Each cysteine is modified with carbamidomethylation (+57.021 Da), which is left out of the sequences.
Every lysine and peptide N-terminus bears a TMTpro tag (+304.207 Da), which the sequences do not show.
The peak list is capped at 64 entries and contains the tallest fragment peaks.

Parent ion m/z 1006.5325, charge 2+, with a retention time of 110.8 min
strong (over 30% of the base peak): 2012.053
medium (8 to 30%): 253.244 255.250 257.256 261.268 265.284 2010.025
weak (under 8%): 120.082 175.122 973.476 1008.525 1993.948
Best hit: FMQEVVQSQQAAVSR
Assignment confidence: tentative, 60%
Measured neutral mass: 2011.050 Da
Assigned peaks: 120.082 -> imm F, 175.122 -> y(1), 2012.053 -> p

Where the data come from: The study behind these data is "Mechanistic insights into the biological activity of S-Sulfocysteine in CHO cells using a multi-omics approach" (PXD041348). Origin (species): Cricetulus griseus. Sample details: run type: fraction series; strain: CHO-K1 GS; material: cells; extract: tryptic peptides, high pH reversed-phase fraction; fraction: fraction 3. Digestion was done with trypsin. Data were collected on timsTOF Pro.